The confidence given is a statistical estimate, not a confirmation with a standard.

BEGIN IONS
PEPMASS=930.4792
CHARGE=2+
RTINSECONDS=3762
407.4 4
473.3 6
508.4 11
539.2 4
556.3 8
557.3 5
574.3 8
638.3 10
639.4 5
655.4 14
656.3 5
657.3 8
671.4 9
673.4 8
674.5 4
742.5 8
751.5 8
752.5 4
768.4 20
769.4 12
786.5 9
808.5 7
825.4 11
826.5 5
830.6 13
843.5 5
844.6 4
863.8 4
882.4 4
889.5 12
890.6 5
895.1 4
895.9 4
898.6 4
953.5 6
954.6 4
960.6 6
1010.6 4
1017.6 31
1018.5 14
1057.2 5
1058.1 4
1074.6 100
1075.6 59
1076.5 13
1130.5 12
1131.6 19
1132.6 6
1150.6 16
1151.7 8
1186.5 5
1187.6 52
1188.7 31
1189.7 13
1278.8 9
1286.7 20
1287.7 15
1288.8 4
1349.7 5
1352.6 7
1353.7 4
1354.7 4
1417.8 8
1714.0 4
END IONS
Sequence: TVNQMVIGGAM(+15.99)AYTFLK (99%)
Precursor error: +6.3 ppm | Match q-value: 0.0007 | Protein: Phosphoglycerate kinase (PGKS, Q66PT2) | Protein positions: 221-237 | Measured neutral mass: 1858.944 Da | Order not fixed by the main ion series: T1-V2, N3-Q4, F15-L16
Fragment matches:
y10 1074.6
y10 M+1 1075.6
y11 1187.6
y9 1017.6
y11 M+1 1188.7
y12 1286.7
b7-H2O 768.4
y12 M+1 1287.7
b6-H2O 655.4
y9 M+1 1018.5
y15²⁺ 830.6
b12 1189.7
y7 889.5
y4 508.4
b8-H2O 825.4
b7 786.5
y5 671.4
y13 1417.8
y6 742.5
b5 574.3
b5-H2O 556.3
b6 673.4
b13 1352.6
b10-H2O 953.5
y8 960.6
b8 843.5
y7 M+1 890.6
y3 407.4
b16 1714.0
b13 M+1 1353.7
b6 M+1 674.5
b9-H2O 882.4

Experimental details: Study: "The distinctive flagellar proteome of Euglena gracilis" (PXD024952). Biological source: Euglena gracilis. The protein sample was treated with trypsin for digestion. Mass spectrometer LTQ Orbitrap Velos, fragmentation CID. Fragments were measured at unit resolution, so match them within 0.5 m/z.